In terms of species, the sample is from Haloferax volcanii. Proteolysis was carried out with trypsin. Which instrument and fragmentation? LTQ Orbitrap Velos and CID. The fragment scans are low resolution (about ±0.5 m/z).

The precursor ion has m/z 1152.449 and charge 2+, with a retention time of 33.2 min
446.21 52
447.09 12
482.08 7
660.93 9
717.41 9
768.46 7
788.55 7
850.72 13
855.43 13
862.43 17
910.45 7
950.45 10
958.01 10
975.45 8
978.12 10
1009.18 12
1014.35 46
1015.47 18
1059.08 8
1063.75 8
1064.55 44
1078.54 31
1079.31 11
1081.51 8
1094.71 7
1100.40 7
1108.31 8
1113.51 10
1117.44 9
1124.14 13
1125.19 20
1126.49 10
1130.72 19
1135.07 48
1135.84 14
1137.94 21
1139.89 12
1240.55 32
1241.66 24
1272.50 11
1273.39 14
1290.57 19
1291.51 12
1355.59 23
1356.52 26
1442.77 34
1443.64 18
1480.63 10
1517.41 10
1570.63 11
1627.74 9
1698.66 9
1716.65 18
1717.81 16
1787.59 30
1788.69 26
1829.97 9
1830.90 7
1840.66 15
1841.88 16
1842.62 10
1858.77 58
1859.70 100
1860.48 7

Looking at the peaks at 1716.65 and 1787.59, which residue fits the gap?
Taking the difference yields 70.94, in agreement with alanine (A), residue mass 71.04.

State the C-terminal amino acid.
It is asparagine (N).

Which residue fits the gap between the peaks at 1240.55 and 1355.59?
The residue matching the gap of 115.04 is aspartate (D), residue mass 115.03.

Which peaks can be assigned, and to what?
446.21 [y4], 717.41 [y7], 788.55 [y8], 1014.35 [y10], 1240.55 [y12], 1355.59 [y13], 1442.77 [y14], 1570.63 [y16], 1627.74 [y17], 1829.97 [y19], 862.43 [b9], 1064.55 [b11], 1290.57 [b13], 1716.65 [b17], 1787.59 [b18], 1858.77 [b19], 1126.49 [y11-NH3], 1272.50 [b13-H2O], 1698.66 [b17-H2O], 1840.66 [b19-H2O], 447.09 [y4+i], 1015.47 [y10+i], 1241.66 [y12+i], 1291.51 [b13+i], 1443.64 [y14+i], 1717.81 [b17+i], 1788.69 [b18+i], 1830.90 [y19+i]

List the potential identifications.
* SEEESDGGASDPEPEAEAAPESN - confident, 99%

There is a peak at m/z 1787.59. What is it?
That's b18 at m/z 1787.59, in other words the first 18 residues (SEEESDGGASDPEPEAEA), charge 1+.

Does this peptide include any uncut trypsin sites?
No missed sites.

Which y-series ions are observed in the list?
y4, y7, y8, y10, y12, y13, y14, y16, y17 and y19.

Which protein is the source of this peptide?
Volactin (volA, D4GU28), residues 323 to 345.